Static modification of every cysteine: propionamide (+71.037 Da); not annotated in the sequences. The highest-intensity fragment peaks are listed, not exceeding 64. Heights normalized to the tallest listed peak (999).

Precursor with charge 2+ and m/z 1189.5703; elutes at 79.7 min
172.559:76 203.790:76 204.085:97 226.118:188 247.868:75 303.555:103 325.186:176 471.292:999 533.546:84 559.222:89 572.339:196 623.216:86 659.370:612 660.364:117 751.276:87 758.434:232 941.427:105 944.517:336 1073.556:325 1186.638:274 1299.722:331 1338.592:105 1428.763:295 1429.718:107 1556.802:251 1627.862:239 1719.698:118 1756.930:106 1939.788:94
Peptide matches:
* AGMSM[+15.9949]EQAQELLEWVSTPQVK, weak, 55%
* AGM[+15.9949]SMEQAQELLEWVSTPQVK, weak, 45%
Too few site-determining ions to place the modification firmly.
Protein's organism: Bos taurus
Neutral mass: 2377.126 Da
Peak labels for the leading candidate:
- y4, 471.292
- y5, 572.339
- y6, 659.370
- y7, 758.434
- y8, 944.517
- y9, 1073.556
- y10, 1186.638
- y11, 1299.722
- y12, 1428.763
- y13, 1556.802
- y14, 1627.862
- b6, 623.216
- b7, 751.276
- internal-PQ, 226.118
- internal-PQV, 325.186

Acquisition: The material is from Bos taurus. Recorded for this sample: strain: German Holstein; material: kidney cortex and medulla; medium: total mixed ration, 15% crude protein. Digestion of the proteins employed trypsin. Analysis was carried out on Q Exactive HF.